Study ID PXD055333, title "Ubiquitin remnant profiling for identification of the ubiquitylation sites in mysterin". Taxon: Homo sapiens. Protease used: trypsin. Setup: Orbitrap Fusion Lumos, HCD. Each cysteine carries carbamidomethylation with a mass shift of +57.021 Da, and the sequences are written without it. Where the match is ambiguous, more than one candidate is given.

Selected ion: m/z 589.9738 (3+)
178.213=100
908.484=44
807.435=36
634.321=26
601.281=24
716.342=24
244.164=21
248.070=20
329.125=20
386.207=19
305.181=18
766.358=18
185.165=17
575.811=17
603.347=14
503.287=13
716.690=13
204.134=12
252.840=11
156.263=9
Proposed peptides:
  CSVASIK(+114.04)TGFQAVTGK | 0.90
PTMs: a diglycine remnant of ubiquitin on K7
Theoretical neutral mass: 1766.8985 Da
Share of listed intensity explained: 38%
From protein: Eukaryotic translation initiation factor 2 subunit 2 (EIF2S2, P20042)
Position in protein: 309-324
Fragment annotation:
204.134 → y2
305.181 → y3
603.347 → y6
807.435 → y8
908.484 → y9
575.811 → y10++
248.070 → b2
329.125 → b3-H2O